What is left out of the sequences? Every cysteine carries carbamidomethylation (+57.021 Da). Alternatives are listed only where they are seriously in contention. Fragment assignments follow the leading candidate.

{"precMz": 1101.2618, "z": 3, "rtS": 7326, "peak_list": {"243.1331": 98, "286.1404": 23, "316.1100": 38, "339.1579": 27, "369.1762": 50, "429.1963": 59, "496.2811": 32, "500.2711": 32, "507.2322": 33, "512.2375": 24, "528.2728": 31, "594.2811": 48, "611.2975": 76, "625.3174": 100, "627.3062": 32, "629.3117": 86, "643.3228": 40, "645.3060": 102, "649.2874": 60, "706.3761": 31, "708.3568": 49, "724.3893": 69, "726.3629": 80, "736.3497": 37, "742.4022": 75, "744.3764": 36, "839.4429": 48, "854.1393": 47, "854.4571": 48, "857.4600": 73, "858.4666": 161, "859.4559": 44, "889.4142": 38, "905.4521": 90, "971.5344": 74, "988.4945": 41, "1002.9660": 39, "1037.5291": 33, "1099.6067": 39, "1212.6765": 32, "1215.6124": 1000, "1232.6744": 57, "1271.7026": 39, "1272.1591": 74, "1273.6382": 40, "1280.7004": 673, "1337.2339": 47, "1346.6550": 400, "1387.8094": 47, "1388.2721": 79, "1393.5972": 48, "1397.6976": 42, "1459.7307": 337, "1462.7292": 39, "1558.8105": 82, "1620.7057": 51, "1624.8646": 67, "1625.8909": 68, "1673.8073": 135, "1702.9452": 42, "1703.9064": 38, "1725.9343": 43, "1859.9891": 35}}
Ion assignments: {"b2": 243.1331, "int(ADV)": 286.1404, "int(EAD)": 316.1100, "b4": 429.1963, "a5": 500.2711, "b5": 528.2728, "b6-H2O": 611.2975, "b6": 629.3117, "b7-H2O": 724.3893, "b7": 742.4022, "y7-NH3": 744.3764, "b8": 839.4429, "y16-H2O++": 854.4571, "y8": 858.4666, "y9": 971.5344, "y10": 1099.6067, "y11": 1212.6765, "y24-H2O++": 1271.7026, "y24-NH3++": 1272.1591, "y24++": 1280.7004, "y25++": 1337.2339, "y15": 1624.8646, "y16": 1725.9343}
Possible peptides: {"LEADVTLPPVQGDLKTPDLSIQLPSADLEVK": "probable, 90%"}
Theoretical neutral mass: 3300.7705 Da
Precursor mass error: -2.1 ppm
Bonds covered: 12 of 30
Taxon: Cricetulus griseus
Observed mass: 3300.764 Da
Residues the ladder does not order: L1-E2, A3-D4, P9-K15, P17-S20, P24-K31

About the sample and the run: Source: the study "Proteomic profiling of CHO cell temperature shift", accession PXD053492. Organism of origin: Cricetulus griseus. Sample details: strain: CHO-K1 (monoclonal antibody producing); material: cells; medium: SFM-II; treatment: 37 °C (no shift). The protein sample was treated with trypsin for digestion. Instrument: Orbitrap Eclipse (fragmentation by HCD).